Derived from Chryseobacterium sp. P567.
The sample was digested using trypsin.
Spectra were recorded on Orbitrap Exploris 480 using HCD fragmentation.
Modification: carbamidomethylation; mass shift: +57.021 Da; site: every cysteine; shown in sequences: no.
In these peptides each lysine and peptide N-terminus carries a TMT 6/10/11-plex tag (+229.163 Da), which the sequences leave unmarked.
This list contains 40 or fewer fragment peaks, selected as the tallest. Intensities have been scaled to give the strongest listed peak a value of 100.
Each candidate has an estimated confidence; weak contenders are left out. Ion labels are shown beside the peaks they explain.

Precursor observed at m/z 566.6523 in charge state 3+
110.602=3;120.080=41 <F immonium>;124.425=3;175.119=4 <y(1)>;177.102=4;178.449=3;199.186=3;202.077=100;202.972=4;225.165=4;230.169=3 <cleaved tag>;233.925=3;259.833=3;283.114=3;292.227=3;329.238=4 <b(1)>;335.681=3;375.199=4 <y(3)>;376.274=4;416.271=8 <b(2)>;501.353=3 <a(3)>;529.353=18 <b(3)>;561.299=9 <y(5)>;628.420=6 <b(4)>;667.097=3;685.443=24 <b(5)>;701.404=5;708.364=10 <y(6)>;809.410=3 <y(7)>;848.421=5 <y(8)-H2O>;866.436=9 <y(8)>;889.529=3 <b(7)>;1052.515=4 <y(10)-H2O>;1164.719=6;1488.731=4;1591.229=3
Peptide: VSLVGFGTFSVAER - 99%
Mods: only the fixed ones; Calculated mass: 1696.9351 Da; Error: -0.0 ppm; Bonds covered: 11 of 13; Observed mass: 1696.935 Da; Residues whose order the peaks leave open: S10-V11, A12-E13